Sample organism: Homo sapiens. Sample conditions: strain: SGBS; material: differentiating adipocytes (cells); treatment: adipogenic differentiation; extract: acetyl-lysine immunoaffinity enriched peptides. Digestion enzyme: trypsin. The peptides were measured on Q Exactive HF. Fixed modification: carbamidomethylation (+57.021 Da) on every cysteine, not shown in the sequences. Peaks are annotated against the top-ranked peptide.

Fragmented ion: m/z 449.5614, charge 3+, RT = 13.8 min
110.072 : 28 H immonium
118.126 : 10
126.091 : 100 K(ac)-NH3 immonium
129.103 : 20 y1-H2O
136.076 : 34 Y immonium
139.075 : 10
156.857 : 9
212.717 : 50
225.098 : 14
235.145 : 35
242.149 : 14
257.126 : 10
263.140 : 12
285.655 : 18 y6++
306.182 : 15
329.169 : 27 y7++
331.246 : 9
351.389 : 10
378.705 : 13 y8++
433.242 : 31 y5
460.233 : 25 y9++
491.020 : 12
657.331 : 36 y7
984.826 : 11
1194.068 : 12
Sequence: EGAK[Acetyl]YVSHGATGK (prob. 0.85)
Monoisotopic mass: 1345.6626 Da | Mass error: -0.2 ppm | Intensity explained: 59% | Cleavages seen: 5 of 12 | Protein match: Argininosuccinate synthase (ASS1, P00966) | Precursor neutral mass: 1345.662 Da | Residues whose order the peaks leave open: E1-K4, G9-K13